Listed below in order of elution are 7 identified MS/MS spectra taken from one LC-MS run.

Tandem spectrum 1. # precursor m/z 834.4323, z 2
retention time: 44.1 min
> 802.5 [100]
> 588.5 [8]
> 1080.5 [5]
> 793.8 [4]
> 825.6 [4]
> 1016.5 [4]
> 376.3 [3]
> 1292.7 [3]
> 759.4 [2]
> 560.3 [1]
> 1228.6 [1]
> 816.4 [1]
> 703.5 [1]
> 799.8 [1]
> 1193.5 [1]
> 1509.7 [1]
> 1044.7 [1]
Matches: {"[TMT6plex]-SNEM[Oxidation]EEDLVK[TMT6plex]": "90%"}
Elemental formula: C64[13C]8H120N14[15N]2O26S; Matched intensity: 19%
Fragment assignments:
376.3 y1
560.3 b3
588.5 y3
703.5 y4
825.6 prec-H2O++
1080.5 b7
1193.5 b8
1292.7 b9

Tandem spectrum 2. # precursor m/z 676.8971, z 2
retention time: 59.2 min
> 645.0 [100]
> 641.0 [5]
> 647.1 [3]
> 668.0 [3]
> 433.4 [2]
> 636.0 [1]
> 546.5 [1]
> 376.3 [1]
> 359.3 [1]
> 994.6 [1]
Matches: {"[TMT6plex]-ESM[Oxidation]LTLGK[TMT6plex]": "90%"}
Elemental formula: C53[13C]8H107N11[15N]2O18S; Matched intensity: 7%
Fragment assignments:
376.3 y1
433.4 y2
546.5 y3
668.0 prec-H2O++
994.6 y7

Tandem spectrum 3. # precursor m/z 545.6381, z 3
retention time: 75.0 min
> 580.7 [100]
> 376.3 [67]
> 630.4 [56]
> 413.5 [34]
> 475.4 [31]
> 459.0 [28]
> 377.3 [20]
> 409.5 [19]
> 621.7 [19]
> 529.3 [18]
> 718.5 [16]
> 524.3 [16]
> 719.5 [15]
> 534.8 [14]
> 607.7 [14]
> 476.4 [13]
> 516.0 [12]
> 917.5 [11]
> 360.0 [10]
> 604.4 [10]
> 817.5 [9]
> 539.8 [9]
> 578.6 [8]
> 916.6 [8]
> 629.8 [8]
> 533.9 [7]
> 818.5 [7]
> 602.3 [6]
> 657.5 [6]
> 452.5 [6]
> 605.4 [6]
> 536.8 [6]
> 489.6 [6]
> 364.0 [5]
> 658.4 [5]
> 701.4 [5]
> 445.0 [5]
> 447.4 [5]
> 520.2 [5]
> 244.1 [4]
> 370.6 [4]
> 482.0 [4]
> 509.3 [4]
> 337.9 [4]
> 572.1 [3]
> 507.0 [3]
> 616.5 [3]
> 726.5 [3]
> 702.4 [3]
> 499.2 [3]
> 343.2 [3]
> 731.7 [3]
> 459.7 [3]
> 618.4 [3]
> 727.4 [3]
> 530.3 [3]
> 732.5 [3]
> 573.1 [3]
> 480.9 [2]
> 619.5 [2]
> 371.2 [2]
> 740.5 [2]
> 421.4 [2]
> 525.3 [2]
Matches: {"[TMT6plex]-VSQEGSVDEVK[TMT6plex]": "99%"}
Elemental formula: C64[13C]8H121N15[15N]2O25; Matched intensity: 54%
Fragment assignments:
376.3 y1
377.3 y1 isotope
409.5 b6++
459.0 b7++
475.4 y2
476.4 y2 isotope
539.8 prec-H2O+++
580.7 b9++
604.4 y3
630.4 b10++
701.4 y4-H2O
719.5 y4
817.5 b6
916.6 b7

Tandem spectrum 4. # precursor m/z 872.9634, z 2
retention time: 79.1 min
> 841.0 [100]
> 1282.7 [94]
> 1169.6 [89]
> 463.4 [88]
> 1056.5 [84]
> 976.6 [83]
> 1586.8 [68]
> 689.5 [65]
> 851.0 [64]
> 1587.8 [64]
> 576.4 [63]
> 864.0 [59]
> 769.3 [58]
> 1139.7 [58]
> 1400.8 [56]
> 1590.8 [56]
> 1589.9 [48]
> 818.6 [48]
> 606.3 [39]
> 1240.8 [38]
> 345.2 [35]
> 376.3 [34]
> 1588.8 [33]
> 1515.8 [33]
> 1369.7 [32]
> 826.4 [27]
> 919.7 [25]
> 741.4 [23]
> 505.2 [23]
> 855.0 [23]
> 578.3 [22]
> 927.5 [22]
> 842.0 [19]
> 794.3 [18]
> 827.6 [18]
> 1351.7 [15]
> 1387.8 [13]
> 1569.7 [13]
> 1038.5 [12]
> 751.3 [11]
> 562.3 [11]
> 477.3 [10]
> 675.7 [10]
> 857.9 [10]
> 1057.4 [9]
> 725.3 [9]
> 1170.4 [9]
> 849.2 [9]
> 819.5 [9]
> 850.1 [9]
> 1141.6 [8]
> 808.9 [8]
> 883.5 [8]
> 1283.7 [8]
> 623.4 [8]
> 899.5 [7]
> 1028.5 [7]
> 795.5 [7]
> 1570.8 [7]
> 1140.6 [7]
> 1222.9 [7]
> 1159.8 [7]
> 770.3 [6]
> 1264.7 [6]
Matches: {"[TMT6plex]-DC[Carbamidomethyl]TYGTEIISK[TMT6plex]": "99%"}
Elemental formula: C70[13C]8H127N15[15N]2O25S; Matched intensity: 67%
Fragment assignments:
345.2 b1
376.3 y1
463.4 y2
477.3 a2
505.2 b2
576.4 y3
578.3 a3
606.3 b3
689.5 y4
741.4 a4
751.3 b4-H2O
769.3 b4
770.3 b4 isotope
818.6 y5
819.5 y5 isotope
826.4 b5
827.6 b5 isotope
864.0 prec-H2O++
899.5 a6
919.7 y6
927.5 b6
976.6 y7
1028.5 a7
1038.5 b7-H2O
1056.5 b7
1057.4 b7 isotope
1139.7 y8
1140.6 y8 isotope
1141.6 a8
1169.6 b8
1170.4 b8 isotope
1222.9 y9-H2O
1240.8 y9
1264.7 b9-H2O
1282.7 b9
1283.7 b9 isotope
1351.7 b10-H2O
1369.7 b10
1400.8 y10

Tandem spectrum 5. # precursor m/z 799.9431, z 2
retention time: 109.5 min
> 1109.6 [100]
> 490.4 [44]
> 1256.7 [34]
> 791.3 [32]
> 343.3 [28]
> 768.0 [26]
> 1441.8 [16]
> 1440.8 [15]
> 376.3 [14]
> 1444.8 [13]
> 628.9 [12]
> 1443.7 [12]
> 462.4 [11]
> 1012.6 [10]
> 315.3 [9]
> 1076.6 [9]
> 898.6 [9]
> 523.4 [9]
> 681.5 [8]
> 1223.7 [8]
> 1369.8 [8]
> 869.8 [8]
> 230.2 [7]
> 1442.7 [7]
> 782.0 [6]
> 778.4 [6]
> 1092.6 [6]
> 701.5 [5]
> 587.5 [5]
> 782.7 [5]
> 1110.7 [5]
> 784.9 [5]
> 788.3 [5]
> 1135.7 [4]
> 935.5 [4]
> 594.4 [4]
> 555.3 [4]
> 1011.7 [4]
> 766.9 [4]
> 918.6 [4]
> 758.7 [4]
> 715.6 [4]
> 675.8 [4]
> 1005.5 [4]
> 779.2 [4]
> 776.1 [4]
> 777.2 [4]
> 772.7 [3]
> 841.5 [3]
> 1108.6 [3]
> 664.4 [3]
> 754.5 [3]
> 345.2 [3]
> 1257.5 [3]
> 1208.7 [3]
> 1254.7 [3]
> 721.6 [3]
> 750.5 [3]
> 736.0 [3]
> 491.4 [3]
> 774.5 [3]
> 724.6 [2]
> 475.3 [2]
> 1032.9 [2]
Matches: {"[TMT6plex]-LFPNGC[Carbamidomethyl]SAFK[TMT6plex]": "99%"}
Elemental formula: C68[13C]8H117N15[15N]2O18S; Matched intensity: 64%
Fragment assignments:
315.3 a1
343.3 b1
376.3 y1
462.4 a2
490.4 b2
491.4 b2 isotope
523.4 y2
555.3 y8++
587.5 b3
594.4 y3
628.9 y9++
664.4 y4-NH3
681.5 y4
701.5 b4
791.3 prec-H2O++
841.5 y5
898.6 y6
918.6 b6
1005.5 b7
1012.6 y7
1076.6 b8
1092.6 y8-NH3
1109.6 y8
1110.7 y8 isotope
1223.7 b9
1256.7 y9
1257.5 y9 isotope

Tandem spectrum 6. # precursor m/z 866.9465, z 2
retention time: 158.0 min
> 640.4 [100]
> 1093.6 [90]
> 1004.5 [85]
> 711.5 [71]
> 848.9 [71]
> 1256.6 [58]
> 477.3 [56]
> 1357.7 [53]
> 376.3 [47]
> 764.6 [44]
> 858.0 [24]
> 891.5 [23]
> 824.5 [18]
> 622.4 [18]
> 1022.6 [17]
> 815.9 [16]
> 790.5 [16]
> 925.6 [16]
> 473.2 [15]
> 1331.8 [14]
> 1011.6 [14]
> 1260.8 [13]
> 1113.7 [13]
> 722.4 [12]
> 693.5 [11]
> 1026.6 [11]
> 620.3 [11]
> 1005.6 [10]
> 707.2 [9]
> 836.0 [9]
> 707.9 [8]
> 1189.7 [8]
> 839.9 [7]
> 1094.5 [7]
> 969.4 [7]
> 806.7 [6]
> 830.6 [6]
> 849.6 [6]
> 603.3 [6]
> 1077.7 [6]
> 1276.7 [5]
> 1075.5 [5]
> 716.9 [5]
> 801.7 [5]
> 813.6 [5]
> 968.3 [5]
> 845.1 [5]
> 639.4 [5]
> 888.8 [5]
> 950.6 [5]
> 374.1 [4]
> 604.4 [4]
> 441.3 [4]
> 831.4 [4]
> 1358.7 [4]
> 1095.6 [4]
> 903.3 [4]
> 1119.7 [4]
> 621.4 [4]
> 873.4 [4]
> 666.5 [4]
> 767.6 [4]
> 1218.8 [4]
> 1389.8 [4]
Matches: {"[Acetyl]-SDEVFSTTLAYTK[TMT6plex]": "99%"}
Elemental formula: C75[13C]4H122N15[15N]O27; Matched intensity: 71%
Fragment assignments:
374.1 b3
376.3 y1
473.2 b4
477.3 y2
620.3 b5
621.4 b5 isotope
622.4 y3-H2O
640.4 y3
693.5 y4-H2O
707.2 b6
711.5 y4
790.5 b7-H2O
824.5 y5
858.0 prec-H2O++
891.5 b8-H2O
925.6 y6
1004.5 b9-H2O
1005.6 b9-H2O isotope
1022.6 b9
1026.6 y7
1075.5 b10-H2O
1093.6 b10
1094.5 b10 isotope
1113.7 y8
1256.6 b11
1260.8 y9
1357.7 b12
1358.7 b12 isotope

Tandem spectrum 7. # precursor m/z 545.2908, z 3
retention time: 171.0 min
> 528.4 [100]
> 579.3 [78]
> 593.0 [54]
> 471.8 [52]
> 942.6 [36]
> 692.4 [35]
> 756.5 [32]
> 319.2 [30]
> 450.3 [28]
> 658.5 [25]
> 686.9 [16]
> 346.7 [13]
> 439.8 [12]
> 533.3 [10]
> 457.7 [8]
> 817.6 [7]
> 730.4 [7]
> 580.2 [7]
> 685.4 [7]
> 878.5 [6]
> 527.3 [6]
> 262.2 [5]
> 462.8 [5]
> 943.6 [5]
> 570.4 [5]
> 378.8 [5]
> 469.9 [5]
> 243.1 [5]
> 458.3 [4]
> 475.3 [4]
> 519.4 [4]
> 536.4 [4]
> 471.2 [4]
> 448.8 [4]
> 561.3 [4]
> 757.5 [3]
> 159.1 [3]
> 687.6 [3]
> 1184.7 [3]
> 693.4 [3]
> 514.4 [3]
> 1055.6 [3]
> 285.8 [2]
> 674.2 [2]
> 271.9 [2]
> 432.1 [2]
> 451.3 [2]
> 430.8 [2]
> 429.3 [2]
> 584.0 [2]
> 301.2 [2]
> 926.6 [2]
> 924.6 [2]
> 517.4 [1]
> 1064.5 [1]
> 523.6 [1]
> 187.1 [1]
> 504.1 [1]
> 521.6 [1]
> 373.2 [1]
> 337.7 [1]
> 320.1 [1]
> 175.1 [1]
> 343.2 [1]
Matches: {"[TMT6plex]-QLVDAWIEMGSR": "99%"}
Elemental formula: C69[13C]4H117N18[15N]O21S; Matched intensity: 86%
Fragment assignments:
159.1 immonium W
262.2 y2
319.2 y3
346.7 y6++
439.8 y7++
450.3 y4
451.3 y4 isotope
462.8 b6-H2O++
471.2 b2
471.8 b6++
475.3 y8++
519.4 b7-H2O++
528.4 b7++
561.3 y5-H2O
570.4 b3
579.3 y5
580.2 y5 isotope
593.0 b8++
658.5 b9++
685.4 b4
686.9 b10++
692.4 y6
693.4 y6 isotope
730.4 b11++
756.5 b5
757.5 b5 isotope
878.5 y7
942.6 b6
943.6 b6 isotope
1055.6 b7
1064.5 y9
1184.7 b8

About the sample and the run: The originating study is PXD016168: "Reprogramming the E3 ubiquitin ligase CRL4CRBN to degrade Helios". The sample under study is from Homo sapiens. Sample conditions: run type: fraction series; strain: Jurkat; material: cells; health: T-cell acute lymphoblastic leukemia cell line; time: 4 hours; tmt channels: vehicle (DMSO) x3, ALV1 1 µM, ALV2 1 µM; fraction: 23. The sample was digested using trypsin. Tandem mass spectra were obtained on Orbitrap Fusion Lumos by means of CID fragmentation. MS2 resolution: low (0.5 m/z tolerance).